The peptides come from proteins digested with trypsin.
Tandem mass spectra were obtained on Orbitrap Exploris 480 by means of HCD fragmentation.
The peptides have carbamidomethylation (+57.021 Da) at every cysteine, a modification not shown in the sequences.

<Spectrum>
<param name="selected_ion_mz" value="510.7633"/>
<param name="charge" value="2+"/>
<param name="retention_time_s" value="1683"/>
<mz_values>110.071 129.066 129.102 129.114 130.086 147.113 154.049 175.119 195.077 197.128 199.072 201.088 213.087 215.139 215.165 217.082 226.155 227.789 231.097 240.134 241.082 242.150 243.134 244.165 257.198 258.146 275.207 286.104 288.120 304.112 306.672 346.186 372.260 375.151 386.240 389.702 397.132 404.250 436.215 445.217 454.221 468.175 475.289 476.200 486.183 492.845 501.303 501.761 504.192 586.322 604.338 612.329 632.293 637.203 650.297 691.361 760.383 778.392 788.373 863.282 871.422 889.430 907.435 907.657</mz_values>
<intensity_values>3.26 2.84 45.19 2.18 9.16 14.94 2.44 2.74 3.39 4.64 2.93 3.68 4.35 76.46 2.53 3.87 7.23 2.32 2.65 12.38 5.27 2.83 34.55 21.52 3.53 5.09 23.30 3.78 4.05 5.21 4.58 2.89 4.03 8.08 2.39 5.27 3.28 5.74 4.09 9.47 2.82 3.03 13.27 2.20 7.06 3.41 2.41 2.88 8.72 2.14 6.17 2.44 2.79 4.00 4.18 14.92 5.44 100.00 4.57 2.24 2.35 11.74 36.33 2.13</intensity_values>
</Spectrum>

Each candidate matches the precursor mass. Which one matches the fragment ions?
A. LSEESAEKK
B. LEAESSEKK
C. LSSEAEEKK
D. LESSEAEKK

LESSEAEKK, option D. A count of matched b and y ions gives 8 for A, 8 for B, 6 for C and 11 for D.

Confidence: 0.99
Interpreted peaks: 147.11: y(1); 275.21: y(2); 404.25: y(3); 475.29: y(4); 691.36: y(6); 346.19: y(6)²⁺; 778.39: y(7); 389.70: y(7)²⁺; 907.44: y(8); 454.22: y(8)²⁺; 243.13: b(2); 129.10: y(1)-H2O; 130.09: y(1)-NH3; 257.20: y(2)-H2O; 386.24: y(3)-H2O; 586.32: y(5)-H2O; 760.38: y(7)-H2O; 889.43: y(8)-H2O; 445.22: y(8)-H2O²⁺; 215.14: a(2); 501.76: p-H2O²⁺; 199.07: int(ES-H2O); 201.09: int(EA); 217.08: int(ES); 240.13: int(EK-H2O); 258.15: int(EK); 286.10: int(ESS-H2O); 288.12: int(SEA); 304.11: int(ESS); 375.15: int(SSEA)